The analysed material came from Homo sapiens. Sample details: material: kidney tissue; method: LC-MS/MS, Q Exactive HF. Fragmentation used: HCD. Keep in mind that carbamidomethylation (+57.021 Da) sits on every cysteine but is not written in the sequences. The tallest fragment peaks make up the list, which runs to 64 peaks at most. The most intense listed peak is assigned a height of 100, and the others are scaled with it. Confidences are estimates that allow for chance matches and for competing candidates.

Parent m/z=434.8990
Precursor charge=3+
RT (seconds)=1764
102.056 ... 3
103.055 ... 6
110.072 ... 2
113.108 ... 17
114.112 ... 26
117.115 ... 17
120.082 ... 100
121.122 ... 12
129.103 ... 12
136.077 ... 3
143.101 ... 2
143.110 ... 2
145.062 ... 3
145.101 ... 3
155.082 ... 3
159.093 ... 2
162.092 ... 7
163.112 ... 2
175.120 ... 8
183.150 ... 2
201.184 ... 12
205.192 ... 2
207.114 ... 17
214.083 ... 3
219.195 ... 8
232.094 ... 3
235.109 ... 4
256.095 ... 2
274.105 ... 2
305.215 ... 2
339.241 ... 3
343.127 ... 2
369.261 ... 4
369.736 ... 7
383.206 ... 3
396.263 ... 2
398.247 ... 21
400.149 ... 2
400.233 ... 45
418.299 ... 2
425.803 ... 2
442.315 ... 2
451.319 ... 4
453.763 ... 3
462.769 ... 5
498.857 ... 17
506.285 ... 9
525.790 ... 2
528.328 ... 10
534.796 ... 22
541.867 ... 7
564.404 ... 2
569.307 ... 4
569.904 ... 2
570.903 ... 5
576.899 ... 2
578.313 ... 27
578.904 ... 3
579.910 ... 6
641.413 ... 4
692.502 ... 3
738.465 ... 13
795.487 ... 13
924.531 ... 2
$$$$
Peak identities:
mz,ion
102.056,immonium E
120.082,immonium F
145.062,SG internal
155.082,GP internal
175.120,y1
207.114,a2
214.083,SGS-H2O internal
232.094,SGS internal
235.109,b2
256.095,GSE-H2O internal
274.105,GSE internal
339.241,PLK internal
369.736,y7(2+)
383.206,y4-NH3
396.263,GPLK internal
398.247,y8(2+)
400.233,y4
453.763,y9-H2O(2+)
462.769,y9(2+)
506.285,y10(2+)
525.790,y11-H2O(2+)
528.328,y5
534.796,y11(2+)
569.307,y12-H2O(2+)
578.313,y12(2+)
641.413,y6
738.465,y7
795.487,y8
924.531,y9
Likeliest peptide: FSGSEGPLKPGAR - 99%
PTMs: none | Monoisotopic mass: 1301.6728 Da | Precursor error: +1.8 ppm | Intensity explained: 63% | Bonds covered: 10 of 12 | Order not shown by the fragments: P10-A12